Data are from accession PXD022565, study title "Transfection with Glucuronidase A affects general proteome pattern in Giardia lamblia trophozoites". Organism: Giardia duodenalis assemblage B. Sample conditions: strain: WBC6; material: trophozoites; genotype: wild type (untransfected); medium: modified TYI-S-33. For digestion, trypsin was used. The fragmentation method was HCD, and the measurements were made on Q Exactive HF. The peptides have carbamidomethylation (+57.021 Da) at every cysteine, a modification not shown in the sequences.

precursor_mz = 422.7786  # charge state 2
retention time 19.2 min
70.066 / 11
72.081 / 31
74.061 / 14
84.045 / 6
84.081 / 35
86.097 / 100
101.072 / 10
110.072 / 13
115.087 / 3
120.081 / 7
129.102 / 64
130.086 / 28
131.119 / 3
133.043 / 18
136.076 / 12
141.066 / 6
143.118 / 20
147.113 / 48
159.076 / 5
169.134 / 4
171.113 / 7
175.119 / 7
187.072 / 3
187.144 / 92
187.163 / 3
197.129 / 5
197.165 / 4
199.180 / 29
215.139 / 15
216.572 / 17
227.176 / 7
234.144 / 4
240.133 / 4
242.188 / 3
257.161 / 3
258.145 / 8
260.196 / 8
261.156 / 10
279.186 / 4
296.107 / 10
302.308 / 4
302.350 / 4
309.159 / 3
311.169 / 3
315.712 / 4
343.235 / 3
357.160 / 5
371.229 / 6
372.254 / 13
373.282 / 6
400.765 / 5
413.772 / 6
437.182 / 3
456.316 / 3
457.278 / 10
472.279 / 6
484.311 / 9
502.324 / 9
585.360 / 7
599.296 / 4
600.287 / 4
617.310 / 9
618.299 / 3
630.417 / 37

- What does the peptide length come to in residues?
  7 residues long.

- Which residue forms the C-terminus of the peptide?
  Lysine, symbol K.

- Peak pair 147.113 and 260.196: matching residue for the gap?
  Gap of 113.083 observed, consistent with residue mass 113.084 for leucine or isoleucine (L/I).

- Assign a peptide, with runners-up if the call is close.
  TLKEIIK
Assignment confidence: 98%

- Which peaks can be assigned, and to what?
  74.06 (a1), 84.05 (imm E-H2O), 84.08 (imm K-NH3), 86.10 (imm L/I), 129.10 (y1-H2O), 130.09 (y1-NH3), 147.11 (y1), 187.14 (a2), 197.13 (b2-H2O), 199.18 (II-CO internal), 215.14 (b2), 227.18 (II internal), 240.13 (KE-H2O internal), 242.19 (y2-H2O), 258.15 (KE internal), 260.20 (y2), 315.71 (y5 2+), 343.24 (b3), 371.23 (LKE internal), 372.25 (y6 2+), 373.28 (y3), 413.77 (precursor-H2O 2+), 472.28 (b4), 484.31 (y4-H2O), 502.32 (y4), 585.36 (b5), 630.42 (y5)

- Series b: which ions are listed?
  b2, b3, b4 and b5.

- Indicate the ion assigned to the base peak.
  m/z 86.097 is imm L/I: the immonium ion of leucine or isoleucine.

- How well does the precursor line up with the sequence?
  Expected m/z 422.7788; deviation -0.4 ppm.